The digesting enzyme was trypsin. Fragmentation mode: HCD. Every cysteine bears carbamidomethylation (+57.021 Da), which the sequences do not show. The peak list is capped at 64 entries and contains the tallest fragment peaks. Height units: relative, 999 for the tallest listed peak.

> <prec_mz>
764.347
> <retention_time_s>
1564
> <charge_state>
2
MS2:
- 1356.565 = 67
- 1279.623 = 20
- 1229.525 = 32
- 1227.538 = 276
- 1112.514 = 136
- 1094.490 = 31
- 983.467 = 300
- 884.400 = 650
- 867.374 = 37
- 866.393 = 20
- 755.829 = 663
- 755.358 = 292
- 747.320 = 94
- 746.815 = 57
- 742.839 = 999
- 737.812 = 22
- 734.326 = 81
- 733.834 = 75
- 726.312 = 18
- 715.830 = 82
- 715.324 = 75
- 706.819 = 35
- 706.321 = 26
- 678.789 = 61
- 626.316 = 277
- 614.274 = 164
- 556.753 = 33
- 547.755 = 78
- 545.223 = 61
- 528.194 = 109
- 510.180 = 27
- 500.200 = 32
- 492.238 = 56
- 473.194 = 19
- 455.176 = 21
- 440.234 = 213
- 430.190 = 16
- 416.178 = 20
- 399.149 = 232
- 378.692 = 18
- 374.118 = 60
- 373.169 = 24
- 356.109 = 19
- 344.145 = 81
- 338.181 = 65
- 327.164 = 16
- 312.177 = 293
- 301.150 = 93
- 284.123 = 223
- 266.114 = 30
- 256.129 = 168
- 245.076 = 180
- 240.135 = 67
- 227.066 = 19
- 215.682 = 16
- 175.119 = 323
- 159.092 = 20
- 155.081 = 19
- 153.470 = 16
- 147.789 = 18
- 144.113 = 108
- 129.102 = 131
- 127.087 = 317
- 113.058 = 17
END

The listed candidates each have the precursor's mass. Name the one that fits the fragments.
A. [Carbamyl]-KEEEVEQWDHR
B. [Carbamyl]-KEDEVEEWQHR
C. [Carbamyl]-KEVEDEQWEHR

B, sequence [Carbamyl]-KEDEVEEWQHR.

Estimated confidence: 0.99
What each peak is: 144.11 = a1 | 159.09 = imm W | 175.12 = y1 | 227.07 = ED-H2O internal | 245.08 = ED internal | 284.12 = b2-NH3 | 301.15 = b2 | 312.18 = y2 | 344.15 = DEV internal | 356.11 = EDE-H2O internal | 374.12 = EDE internal | 399.15 = b3-NH3 | 416.18 = b3 | 440.23 = y3 | 492.24 = y7²⁺ | 528.19 = b4-NH3 | 545.22 = b4 | 547.76 = y8-H2O²⁺ | 556.75 = y8²⁺ | 614.27 = y9²⁺ | 626.32 = y4 | 678.79 = y10²⁺ | 755.36 = y5 | 755.83 = p-NH3²⁺ | 866.39 = y6-H2O | 867.37 = y6-NH3 | 884.40 = y6 | 983.47 = y7 | 1094.49 = y8-H2O | 1112.51 = y8 | 1227.54 = y9 | 1356.57 = y10